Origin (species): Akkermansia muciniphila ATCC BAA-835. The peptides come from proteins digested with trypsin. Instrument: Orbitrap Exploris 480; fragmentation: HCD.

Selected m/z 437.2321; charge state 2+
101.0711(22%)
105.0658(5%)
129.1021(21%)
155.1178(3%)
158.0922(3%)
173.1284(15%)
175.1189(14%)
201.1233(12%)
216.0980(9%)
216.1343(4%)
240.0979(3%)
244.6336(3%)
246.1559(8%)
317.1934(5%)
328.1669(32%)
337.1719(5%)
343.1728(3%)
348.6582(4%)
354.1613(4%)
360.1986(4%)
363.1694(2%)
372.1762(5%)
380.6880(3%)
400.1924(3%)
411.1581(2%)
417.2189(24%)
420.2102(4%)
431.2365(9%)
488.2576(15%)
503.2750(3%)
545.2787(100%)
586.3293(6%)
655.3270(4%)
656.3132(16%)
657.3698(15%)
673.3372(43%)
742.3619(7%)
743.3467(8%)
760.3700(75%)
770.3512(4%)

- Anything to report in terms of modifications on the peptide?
  No, nothing to report.

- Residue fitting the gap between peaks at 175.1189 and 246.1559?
  The interval measures 71.0370 and matches alanine (A), residue mass 71.0371.

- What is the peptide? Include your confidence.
  ISQGAGNAR
ID confidence: 99%

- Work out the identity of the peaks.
  m/z 101.0711: immonium Q
m/z 158.0922: y1-NH3
m/z 173.1284: a2
m/z 175.1189: y1
m/z 201.1233: b2
m/z 216.0980: internal-SQ
m/z 244.6336: y5 2+
m/z 246.1559: y2
m/z 337.1719: y7 2+
m/z 343.1728: y3-NH3
m/z 360.1986: y3
m/z 372.1762: y8-NH3 2+
m/z 380.6880: y8 2+
m/z 400.1924: y4-NH3
m/z 417.2189: y4
m/z 488.2576: y5
m/z 545.2787: y6
m/z 656.3132: y7-NH3
m/z 673.3372: y7
m/z 742.3619: y8-H2O
m/z 743.3467: y8-NH3
m/z 760.3700: y8

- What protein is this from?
  DNA mismatch repair protein MutS (mutS, B2UMX9), residues 338 to 346.

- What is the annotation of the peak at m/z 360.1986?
  At m/z 360.1986: y3, corresponding to the last 3 residues (NAR), charge 1+.